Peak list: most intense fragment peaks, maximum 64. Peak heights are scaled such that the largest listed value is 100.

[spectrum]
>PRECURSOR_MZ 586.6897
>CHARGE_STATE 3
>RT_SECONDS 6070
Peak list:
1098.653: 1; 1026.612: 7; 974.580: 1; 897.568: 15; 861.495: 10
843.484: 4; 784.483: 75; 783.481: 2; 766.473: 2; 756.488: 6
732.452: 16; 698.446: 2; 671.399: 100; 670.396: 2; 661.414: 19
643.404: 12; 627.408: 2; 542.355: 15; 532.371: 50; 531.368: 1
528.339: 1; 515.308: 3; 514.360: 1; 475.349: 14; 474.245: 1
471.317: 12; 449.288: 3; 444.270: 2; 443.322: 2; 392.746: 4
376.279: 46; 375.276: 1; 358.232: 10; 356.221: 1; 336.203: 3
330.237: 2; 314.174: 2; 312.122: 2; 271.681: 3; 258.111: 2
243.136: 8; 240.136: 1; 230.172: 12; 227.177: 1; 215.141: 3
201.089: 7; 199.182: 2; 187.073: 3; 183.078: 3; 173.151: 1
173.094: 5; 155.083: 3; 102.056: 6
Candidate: [+229.1629]-QIAEIIEAEGVK[+229.1629]
Match confidence: near certain
Not ruled out: none in contention
Formula: C73[13C]8H138N16[15N]2O24
Calculated monoisotopic mass: 1757.0340 Da
Precursor mass error: +7.5 ppm
Protein's organism: Desulfitobacterium hafniense
Precursor neutral mass: 1757.047 Da
Stretches of unproven order: none
Ion assignments: 102.056 imm E; 173.094 int(AE-CO); 183.078 int(AE-H2O); 187.073 int(EG); 199.182 int(II-CO); 201.089 int(AE); 215.141 int(EI-CO); 227.177 int(II); 230.172 cleaved tag; 243.136 int(EI); 258.111 int(AEG); 314.174 int(IAE); 330.237 a1; 356.221 int(EII); 358.232 b1; 376.279 y1; 443.322 a2; 471.317 b2; 475.349 y2; 514.360 a3; 532.371 y3; 542.355 b3; 643.404 y4-H2O; 661.414 y4; 671.399 b4; 732.452 y5; 756.488 a5; 766.473 b5-H2O; 784.483 b5; 843.484 y6-H2O; 861.495 y6; 897.568 b6; 974.580 y7; 1026.612 b7

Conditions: The sample analysed here came from Desulfitobacterium hafniense DCB-2. Experimental condition: strain: DCB-2; material: cells; extract: OFF-Gel peptide fraction; fraction: 02. Cleavage enzyme: trypsin. MS/MS on Orbitrap Fusion Lumos, fragmentation by HCD.